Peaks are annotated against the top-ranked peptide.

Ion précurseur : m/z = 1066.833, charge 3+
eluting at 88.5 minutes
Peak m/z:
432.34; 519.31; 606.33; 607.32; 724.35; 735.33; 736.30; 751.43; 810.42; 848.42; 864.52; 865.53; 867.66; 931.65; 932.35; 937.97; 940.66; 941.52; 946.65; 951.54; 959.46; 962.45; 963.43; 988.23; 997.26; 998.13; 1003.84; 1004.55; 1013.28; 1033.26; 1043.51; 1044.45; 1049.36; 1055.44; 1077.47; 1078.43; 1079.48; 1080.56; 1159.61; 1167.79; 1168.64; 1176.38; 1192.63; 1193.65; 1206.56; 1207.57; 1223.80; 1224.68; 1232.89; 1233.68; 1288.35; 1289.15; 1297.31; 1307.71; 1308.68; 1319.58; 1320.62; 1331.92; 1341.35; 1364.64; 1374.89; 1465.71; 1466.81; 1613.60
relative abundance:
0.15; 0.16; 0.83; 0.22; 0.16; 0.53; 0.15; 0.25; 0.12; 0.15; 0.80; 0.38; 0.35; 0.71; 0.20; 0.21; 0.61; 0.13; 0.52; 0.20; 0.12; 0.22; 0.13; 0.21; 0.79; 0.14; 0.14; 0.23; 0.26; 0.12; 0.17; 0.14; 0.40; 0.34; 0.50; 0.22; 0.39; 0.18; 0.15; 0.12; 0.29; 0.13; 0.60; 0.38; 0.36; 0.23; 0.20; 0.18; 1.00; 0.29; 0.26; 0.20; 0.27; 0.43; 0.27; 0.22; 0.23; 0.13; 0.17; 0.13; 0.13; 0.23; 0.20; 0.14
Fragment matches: {"y3": 432.34, "y4": 519.31, "y5": 606.33, "y5 isotope": 607.32, "y12 2+": 724.35, "y6": 735.33, "y6 isotope": 736.30, "b4": 751.43, "y7": 848.42, "b5": 864.52, "b5 isotope": 865.53, "y15 2+": 867.66, "b15-H2O 2+": 931.65, "b15 2+": 940.66, "y17 2+": 946.65, "b6": 951.54, "y8": 962.45, "y8 isotope": 963.43, "b16-H2O 2+": 988.23, "b16 2+": 997.26, "y18 2+": 1003.84, "y9": 1077.47, "y9 isotope": 1078.43, "b7": 1079.48, "b7 isotope": 1080.56, "b19 2+": 1176.38, "b8": 1192.63, "b8 isotope": 1193.65, "y10": 1206.56, "y10 isotope": 1207.57, "b20-H2O 2+": 1223.80, "b20 2+": 1232.89, "b21-H2O 2+": 1288.35, "b21 2+": 1297.31, "b9": 1307.71, "b9 isotope": 1308.68, "y11": 1319.58, "y11 isotope": 1320.62, "b10": 1364.64, "b11": 1465.71, "b11 isotope": 1466.81}
First choice: [+229.1629]-QYTEISQLDGTDGNQLEDNLESSEQR [very strong, 99%]
Elemental formula: C128[13C]4H209N36[15N]O55; Theoretical neutral mass: 3197.4799 Da; Cleavages seen: 18 of 25; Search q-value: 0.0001; Source protein: FERM domain-containing protein 4B (FRMD4B, Q9Y2L6); Protein positions: 996-1021; Species: Homo sapiens; Precursor neutral mass: 3197.477 Da; Order not shown by the fragments: Q1-E4, D12-N14, E24-R26

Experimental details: Species: Homo sapiens. Sample conditions: fraction: 5. Proteins were proteolysed with trypsin. Instrument used: Orbitrap Fusion Lumos. Fragmentation used: CID. The fragment scans are low resolution (about ±0.5 m/z).